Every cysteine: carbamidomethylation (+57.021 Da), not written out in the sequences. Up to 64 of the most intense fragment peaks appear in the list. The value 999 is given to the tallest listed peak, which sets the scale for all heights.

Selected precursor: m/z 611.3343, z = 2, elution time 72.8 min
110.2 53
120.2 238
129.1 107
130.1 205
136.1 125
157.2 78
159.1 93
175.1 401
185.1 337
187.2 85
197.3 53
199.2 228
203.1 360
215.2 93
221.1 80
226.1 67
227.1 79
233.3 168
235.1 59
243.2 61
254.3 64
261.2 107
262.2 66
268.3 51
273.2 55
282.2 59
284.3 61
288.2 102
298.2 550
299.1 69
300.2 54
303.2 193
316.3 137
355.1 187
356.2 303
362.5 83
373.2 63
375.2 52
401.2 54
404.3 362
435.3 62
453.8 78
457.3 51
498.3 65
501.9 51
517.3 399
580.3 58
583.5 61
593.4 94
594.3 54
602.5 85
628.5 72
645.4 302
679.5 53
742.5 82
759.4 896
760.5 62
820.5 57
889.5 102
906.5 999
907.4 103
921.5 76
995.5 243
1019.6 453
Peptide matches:
1) TTLFNQLTGAR (confidence 99%)
Modifications: none
Matched intensity: 63%
Fragment ions: 906.5 is y8 | 759.4 is y7 | 298.2 is b3-H2O | 1019.6 is y9 | 175.1 is a2 or y1 | 517.3 is y5 | 404.3 is y4 | 203.1 is b2 | 185.1 is b2-H2O | 645.4 is y6 | 120.2 is F immonium | 303.2 is y3 | 316.3 is b3 | 907.4 is y8 isotope | 889.5 is y8-NH3 | 288.2 is a3 | 602.5 is precursor-H2O^2+ | 742.5 is y7-NH3 | 157.2 is y1-H2O | 453.8 is y8^2+ | 628.5 is y6-NH3 | 760.5 is y7 isotope | 435.3 is a4

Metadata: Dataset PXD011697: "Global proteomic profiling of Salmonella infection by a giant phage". Sample organism: Salmonella phage SPN3US. Sample details: material: cells; medium: M9CA medium with glucose. Protein cleavage by trypsin. These spectra were measured on Orbitrap Fusion Lumos. Fragment m/z values are accurate only to about 0.5.